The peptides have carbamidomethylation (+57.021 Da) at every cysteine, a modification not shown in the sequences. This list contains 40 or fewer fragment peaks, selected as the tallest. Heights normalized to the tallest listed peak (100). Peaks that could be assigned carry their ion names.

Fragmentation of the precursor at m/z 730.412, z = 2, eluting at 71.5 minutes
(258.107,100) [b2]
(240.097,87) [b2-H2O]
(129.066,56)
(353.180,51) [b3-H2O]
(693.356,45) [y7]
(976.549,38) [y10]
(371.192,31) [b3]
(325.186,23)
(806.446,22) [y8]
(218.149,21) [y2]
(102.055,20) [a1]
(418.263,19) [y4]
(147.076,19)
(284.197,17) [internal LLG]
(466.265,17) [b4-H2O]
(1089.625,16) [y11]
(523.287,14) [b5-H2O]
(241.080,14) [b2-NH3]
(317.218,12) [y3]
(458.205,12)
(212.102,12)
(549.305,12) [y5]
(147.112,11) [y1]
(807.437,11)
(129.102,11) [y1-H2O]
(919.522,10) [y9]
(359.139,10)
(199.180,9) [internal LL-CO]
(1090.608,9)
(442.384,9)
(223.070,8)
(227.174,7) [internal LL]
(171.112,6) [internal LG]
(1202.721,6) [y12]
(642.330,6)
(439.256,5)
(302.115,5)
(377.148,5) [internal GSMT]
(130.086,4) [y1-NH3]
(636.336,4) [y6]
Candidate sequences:
1) EQLLGLIGSMTVAK, probability 99%
Modifications: none
Monoisotopic mass: 1458.8116 Da
Intensity explained: 77%
Bond coverage: 12 of 13
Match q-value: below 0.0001

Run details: Conditions of this sample: material: cell pellet. The enzyme used for digestion was trypsin. MS/MS acquired on Q Exactive.